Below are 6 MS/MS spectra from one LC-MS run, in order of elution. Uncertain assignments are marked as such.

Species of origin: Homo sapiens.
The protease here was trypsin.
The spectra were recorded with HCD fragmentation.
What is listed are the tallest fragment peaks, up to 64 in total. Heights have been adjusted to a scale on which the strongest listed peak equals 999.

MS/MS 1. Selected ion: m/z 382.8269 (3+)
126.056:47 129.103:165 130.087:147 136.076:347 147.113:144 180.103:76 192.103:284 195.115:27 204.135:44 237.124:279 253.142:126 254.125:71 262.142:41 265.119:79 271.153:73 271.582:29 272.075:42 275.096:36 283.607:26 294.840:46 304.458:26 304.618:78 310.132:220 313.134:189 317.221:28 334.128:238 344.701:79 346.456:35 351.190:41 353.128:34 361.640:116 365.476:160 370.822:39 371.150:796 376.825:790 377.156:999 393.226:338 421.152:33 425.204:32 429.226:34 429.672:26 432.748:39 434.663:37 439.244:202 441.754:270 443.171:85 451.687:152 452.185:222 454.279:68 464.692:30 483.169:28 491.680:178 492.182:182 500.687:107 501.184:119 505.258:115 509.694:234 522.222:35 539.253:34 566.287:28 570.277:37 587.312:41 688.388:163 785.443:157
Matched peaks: no ion series assigned
Peptide: unknown

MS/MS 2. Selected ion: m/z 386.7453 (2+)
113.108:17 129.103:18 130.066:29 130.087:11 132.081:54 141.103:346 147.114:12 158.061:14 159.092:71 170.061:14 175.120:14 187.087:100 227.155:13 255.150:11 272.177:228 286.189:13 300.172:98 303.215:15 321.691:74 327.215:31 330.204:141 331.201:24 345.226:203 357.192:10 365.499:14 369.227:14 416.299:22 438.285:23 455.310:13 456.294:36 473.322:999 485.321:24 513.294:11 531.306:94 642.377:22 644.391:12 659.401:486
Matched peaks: 473.322: y4, 659.401: y5, 272.177: a2, 330.204: y5++, 300.172: b2, 321.691: y5-NH3++, 159.092: immonium W, 456.294: y4-NH3, 327.215: internal GIR, 416.299: y3, 642.377: y5-NH3, 129.103: y1-H2O, 303.215: y2, 286.189: y2-NH3, 455.310: y4-H2O, 147.114: y1, 130.087: y1-NH3, 513.294: internal WGIR, 357.192: b3
Peptide: LWGIRK
Estimated probability: 0.90
Alternatives: LWGLRK, 0.05
Precursor error: +0.7 ppm; Stretches of unproven order: none

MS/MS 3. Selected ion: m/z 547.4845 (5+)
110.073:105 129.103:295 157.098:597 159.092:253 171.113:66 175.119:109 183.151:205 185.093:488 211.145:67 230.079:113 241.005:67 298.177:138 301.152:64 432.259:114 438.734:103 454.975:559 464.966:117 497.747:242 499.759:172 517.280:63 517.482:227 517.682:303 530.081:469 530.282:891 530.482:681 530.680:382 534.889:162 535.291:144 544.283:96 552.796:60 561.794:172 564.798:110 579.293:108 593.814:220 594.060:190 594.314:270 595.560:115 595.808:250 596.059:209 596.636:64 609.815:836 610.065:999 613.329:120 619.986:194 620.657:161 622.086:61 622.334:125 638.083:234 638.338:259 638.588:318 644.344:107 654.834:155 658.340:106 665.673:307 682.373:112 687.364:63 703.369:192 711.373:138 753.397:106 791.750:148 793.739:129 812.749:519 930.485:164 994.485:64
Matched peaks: 530.282: y23^5 isotope, 530.482: y23^5 2nd isotope, 157.098: a2, 812.749: y21+++, 185.093: b2, 530.081: y23^5, 530.680: y23^5 3rd isotope, 665.673: y16+++, 159.092: immonium W, 497.747: y8++, 619.986: y15+++, 703.369: y17+++, 561.794: y9++, 930.485: y8-CH4SO, 654.834: y10++, 298.177: b3, 711.373: y11++, 793.739: y20+++, 432.259: y3, 230.079: internal GGD, 175.119: y1, 579.293: y4, 110.073: immonium H, 438.734: b9++, 994.485: y8
Peptide: SPLGGDVLHAHLDIWKSAAWM[+15.9949]KER
Estimated probability: 0.99
Alternatives: none
Precursor error: +0.2 ppm; Stretches of unproven order: G5-V7, A10-D13, S17-W20, K22-E23

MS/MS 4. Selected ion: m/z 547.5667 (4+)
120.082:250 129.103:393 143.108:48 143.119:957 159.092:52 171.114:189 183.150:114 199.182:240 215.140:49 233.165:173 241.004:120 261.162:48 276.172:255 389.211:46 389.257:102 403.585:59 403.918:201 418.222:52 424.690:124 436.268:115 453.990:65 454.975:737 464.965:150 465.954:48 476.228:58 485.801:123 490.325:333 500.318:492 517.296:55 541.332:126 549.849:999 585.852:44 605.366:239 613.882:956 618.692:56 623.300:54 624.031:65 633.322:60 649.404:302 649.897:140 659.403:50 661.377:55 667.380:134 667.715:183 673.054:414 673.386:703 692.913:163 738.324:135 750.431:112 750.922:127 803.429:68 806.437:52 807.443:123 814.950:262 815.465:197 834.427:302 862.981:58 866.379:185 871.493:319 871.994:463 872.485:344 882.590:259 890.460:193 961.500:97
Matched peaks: 549.849: y9++, 143.119: a2, 613.882: y10++, 673.386: y17+++ isotope, 500.318: y8++, 871.994: y15++ isotope, 673.054: y17+++, 129.103: y1-H2O, 871.493: y15++, 649.404: y11++, 814.950: y14++, 276.172: internal FK, 120.082: immonium F, 605.366: y10-NH3++, 890.460: b8, 171.114: b2, 233.165: internal IF-CO, 692.913: y12++, 541.332: y9-NH3++, 750.431: y13++, 389.257: internal IFK, 961.500: b9, 803.429: b7, 624.031: y16+++, 862.981: y15-NH3++, 159.092: immonium W, 806.437: y14-NH3++, 659.403: y5, 261.162: internal IF
Peptide: GIFKIEDSAQVARLWGIRK
Estimated probability: 0.99
Alternatives: none
Precursor error: +2.4 ppm; Stretches of unproven order: G1-I2, A12-L14, W15-K19

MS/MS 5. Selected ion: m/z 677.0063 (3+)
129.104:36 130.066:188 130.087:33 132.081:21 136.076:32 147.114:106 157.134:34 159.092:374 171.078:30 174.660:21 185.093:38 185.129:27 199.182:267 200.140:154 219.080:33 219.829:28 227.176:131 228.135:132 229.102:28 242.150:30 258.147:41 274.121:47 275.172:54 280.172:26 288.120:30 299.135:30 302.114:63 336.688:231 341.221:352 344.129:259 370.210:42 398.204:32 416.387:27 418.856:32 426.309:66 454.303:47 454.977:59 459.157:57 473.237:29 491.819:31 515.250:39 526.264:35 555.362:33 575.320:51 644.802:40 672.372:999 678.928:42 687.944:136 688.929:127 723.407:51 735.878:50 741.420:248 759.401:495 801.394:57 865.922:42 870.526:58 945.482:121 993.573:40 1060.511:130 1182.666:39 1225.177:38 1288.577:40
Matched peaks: 672.372: y6, 759.401: y7, 159.092: immonium W, 341.221: b3, 199.182: a2, 344.129: internal DPM, 741.420: b7, 336.688: y6++, 200.140: internal LN-CO, 228.135: internal LN, 227.176: b2, 1060.511: y9, 945.482: y8, 147.114: y1, 426.309: a4, 302.114: internal DW, 459.157: internal DPMD, 275.172: y2, 723.407: b7-H2O, 575.320: y5, 274.121: internal WS, 454.303: b4, 258.147: y2-NH3, 644.802: y11++, 185.093: internal SP, 129.104: y1-H2O, 526.264: internal PSNVQ, 130.087: y1-NH3, 398.204: internal PSNV, 299.135: internal PSN, 288.120: internal TAD, 473.237: y8++, 229.102: internal PM
Peptide: LLNITADPMDWSPSNVQK
Estimated probability: 0.99
Alternatives: none
Precursor error: -0.8 ppm; Stretches of unproven order: T5-D7, P8-M9, S14-V16

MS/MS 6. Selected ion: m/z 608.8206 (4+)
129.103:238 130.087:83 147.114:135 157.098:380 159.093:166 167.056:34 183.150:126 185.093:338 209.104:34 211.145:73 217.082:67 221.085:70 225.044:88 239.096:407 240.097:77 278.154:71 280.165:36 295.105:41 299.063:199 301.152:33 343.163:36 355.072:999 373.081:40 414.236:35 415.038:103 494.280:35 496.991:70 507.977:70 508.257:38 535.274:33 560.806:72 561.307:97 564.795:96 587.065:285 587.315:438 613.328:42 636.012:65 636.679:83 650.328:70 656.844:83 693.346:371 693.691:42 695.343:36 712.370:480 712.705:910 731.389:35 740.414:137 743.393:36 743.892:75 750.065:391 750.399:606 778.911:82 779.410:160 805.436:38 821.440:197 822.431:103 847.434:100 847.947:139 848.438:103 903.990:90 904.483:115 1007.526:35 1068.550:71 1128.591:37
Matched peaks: 712.705: y19+++ isotope, 750.399: y20+++ isotope, 712.370: y19+++, 587.315: y21++++ isotope, 750.065: y20+++, 157.098: a2, 693.346: y6, 185.093: b2, 587.065: y21++++, 129.103: y1-H2O, 821.440: y7, 159.093: immonium W, 147.114: y1, 847.434: y14++, 561.307: y9++ isotope, 903.990: y15++, 656.844: b13++, 130.087: y1-NH3, 778.911: y13++, 560.806: y9++, 278.154: y2, 636.012: y16+++, 343.163: internal LGGD, 280.165: b3-H2O, 743.393: y12++, 1007.526: y8, 535.274: y4
Peptide: SPLGGDVLHAHLDIWKSAAWMK
Estimated probability: 0.99
Alternatives: none
Precursor error: +2.6 ppm; Stretches of unproven order: G4-D6, H11-D13, S17-A18, A19-W20